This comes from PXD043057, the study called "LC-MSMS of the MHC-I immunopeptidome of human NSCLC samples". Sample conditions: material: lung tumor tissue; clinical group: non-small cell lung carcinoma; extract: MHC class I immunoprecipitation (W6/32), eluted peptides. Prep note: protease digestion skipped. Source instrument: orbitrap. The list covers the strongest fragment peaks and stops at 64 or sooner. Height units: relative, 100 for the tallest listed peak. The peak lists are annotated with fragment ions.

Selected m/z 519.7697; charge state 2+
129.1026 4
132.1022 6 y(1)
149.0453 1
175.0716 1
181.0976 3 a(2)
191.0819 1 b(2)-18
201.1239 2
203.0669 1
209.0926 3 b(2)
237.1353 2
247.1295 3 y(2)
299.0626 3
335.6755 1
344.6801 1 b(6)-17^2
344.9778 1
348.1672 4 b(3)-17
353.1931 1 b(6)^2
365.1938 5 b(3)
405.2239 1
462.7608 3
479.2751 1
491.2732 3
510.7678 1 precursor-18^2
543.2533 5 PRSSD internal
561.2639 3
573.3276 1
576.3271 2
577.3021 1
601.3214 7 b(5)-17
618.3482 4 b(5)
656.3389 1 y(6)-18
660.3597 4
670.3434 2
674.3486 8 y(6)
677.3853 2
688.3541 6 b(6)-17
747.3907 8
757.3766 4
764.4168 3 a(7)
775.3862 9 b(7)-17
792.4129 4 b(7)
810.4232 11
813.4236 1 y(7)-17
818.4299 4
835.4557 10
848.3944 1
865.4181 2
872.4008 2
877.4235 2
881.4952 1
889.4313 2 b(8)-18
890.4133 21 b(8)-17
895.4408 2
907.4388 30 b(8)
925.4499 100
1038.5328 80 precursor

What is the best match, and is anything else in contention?
[-17.0265]-QPRPRSSDL [almost certain]

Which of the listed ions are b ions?
b2, b3, b5, b6, b7 and b8.